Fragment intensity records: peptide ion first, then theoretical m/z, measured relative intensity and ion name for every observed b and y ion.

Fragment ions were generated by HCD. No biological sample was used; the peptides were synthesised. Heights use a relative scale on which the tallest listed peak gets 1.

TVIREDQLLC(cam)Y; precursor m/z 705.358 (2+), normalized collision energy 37
182.081=0.23 = y1
201.123=0.18 = b2
314.207=0.03 = b3
342.112=0.81 = y2
421.722=0.04 = b7++
455.196=0.02 = y3
470.309=0.10 = b4
478.264=0.01 = b8++
599.351=0.04 = b5
714.378=0.90 = b6
842.437=1.00 = b7
955.521=0.71 = b8
1068.605=0.34 = b9
1096.509=0.02 = y8
1209.593=0.04 = y9
1228.635=0.02 = b10

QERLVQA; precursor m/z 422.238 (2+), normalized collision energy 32
218.114=0.18 = y2
264.150=0.06 = b4++
313.685=0.06 = b5++
377.714=0.11 = b6++
414.210=0.30 = b3
527.294=0.45 = b4
586.367=0.15 = y5
626.362=1.00 = b5
715.410=0.10 = y6
754.421=0.16 = b6

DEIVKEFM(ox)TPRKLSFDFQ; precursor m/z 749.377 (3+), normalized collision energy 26
147.076=1.00 = y1
245.077=0.82 = b2
294.145=0.55 = y2
358.161=0.73 = b3
457.229=0.18 = b4
714.367=0.09 = b6
766.882=0.09 = y12++
831.403=0.36 = y13++
895.451=0.64 = y14++
919.479=0.18 = b15++
944.985=0.64 = y15++
976.993=0.64 = b16++
1001.527=0.09 = y16++
1050.527=0.45 = b17++

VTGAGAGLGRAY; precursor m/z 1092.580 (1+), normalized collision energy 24
457.241=0.08 = b6
514.262=0.14 = b7
627.346=0.24 = b8
636.346=0.12 = y6
684.367=0.11 = b9
707.383=0.08 = y7
764.405=0.11 = y8
840.469=1.00 = b10
892.464=0.17 = y10
911.506=0.82 = b11

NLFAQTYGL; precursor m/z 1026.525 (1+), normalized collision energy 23
228.134=0.09 = b2
352.187=0.05 = y3
375.203=0.30 = b3
446.240=0.28 = b4
453.234=0.08 = y4
574.298=0.52 = b5
581.293=0.44 = y5
652.330=0.35 = y6
675.346=1.00 = b6
799.398=0.23 = y7
838.409=0.68 = b7
895.431=0.30 = b8
912.483=0.06 = y8

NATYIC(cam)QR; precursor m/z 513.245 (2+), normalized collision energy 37
175.119=0.23 = y1
186.087=0.33 = b2
287.135=0.08 = b3
303.178=0.13 = y2
463.208=0.67 = y3
576.292=0.89 = y4
739.356=1.00 = y5
840.403=0.91 = y6
911.440=0.08 = y7

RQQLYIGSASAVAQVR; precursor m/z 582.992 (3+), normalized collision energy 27
175.119=0.10 = y1
207.116=0.01 = b3++
263.658=0.03 = b4++
274.187=0.08 = y2
285.167=0.02 = b2
286.679=0.06 = y5++
322.198=0.02 = y6++
345.190=0.19 = b5++
365.714=0.03 = y7++
401.732=0.12 = b6++
402.246=0.17 = y3
413.226=0.06 = b3
430.243=0.13 = b7++
473.283=0.77 = y4
473.759=0.13 = b8++
509.277=0.05 = b9++
526.310=0.36 = b4
529.801=0.03 = y11++
552.793=0.12 = b10++
572.352=1.00 = y5
588.312=0.04 = b11++
637.846=0.03 = b12++
643.389=0.53 = y6
689.373=0.81 = b5
730.421=0.92 = y7
786.928=0.02 = b15++
801.458=0.19 = y8
802.457=0.48 = b6
859.478=0.19 = b7
888.490=0.11 = y9
945.511=0.33 = y10
946.510=0.24 = b8
1017.548=0.14 = b9
1058.595=0.05 = y11
1104.580=0.03 = b10
1175.617=0.08 = b11

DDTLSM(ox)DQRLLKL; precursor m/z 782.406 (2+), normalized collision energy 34
132.102=0.02 = y1
231.061=0.66 = b2
260.197=0.63 = y2
332.109=1.00 = b3
373.281=0.06 = y3
445.193=0.08 = b4
486.365=0.02 = y4
532.225=0.13 = b5
539.727=0.07 = b9++
560.313=0.09 = y9++
596.269=0.05 = b10++
616.855=0.03 = y10++
642.466=0.10 = y5
667.379=0.02 = y11++
770.525=0.54 = y6
885.552=0.18 = y7
1032.587=0.09 = y8
1078.447=0.09 = b9
1119.619=0.29 = y9
1191.531=0.08 = b10
1232.703=0.05 = y10
1304.615=0.13 = b11

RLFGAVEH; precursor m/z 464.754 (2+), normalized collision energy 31
156.077=1.00 = y1
270.192=0.01 = b2
285.119=0.12 = y2
384.188=0.02 = y3
417.261=0.01 = b3
474.282=0.04 = b4
545.319=0.23 = b5
644.388=0.26 = b6
773.430=0.66 = b7

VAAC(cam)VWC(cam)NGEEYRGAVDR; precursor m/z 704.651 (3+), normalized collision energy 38
171.113=0.66 = b2
175.119=0.89 = y1
195.111=0.02 = y3++
242.150=0.19 = b3
290.146=0.06 = y2
389.214=0.04 = y3
402.181=0.10 = b4
418.722=0.17 = y7++
460.251=0.03 = y4
483.244=0.11 = y8++
517.273=0.22 = y5
547.765=0.02 = y9++
576.276=0.12 = y10++
633.297=0.19 = y11++
713.312=0.48 = y12++
798.340=0.08 = b13++
806.352=1.00 = y13++
836.437=0.03 = y7
855.886=0.41 = y14++
935.902=0.18 = y15++
965.480=0.01 = y8
971.420=0.20 = y16++
1006.939=0.08 = y17++
1151.544=0.01 = y10
1595.673=0.02 = b13

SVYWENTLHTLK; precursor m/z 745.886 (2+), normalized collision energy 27
147.113=0.09 = y1
187.108=0.26 = b2
260.197=0.06 = y2
350.171=0.23 = b3
361.245=0.15 = y3
498.303=0.19 = y4
536.250=0.07 = b4
571.304=0.26 = y9++
611.388=0.07 = y5
652.835=1.00 = y10++
665.293=0.04 = b5
702.370=0.05 = y11++
712.435=0.08 = y6
826.478=0.30 = y7
880.384=0.02 = b7
955.521=0.56 = y8
993.468=0.01 = b8
1130.526=0.05 = b9
1141.600=0.50 = y9
1231.574=0.04 = b10
1304.663=0.30 = y10
1344.658=0.04 = b11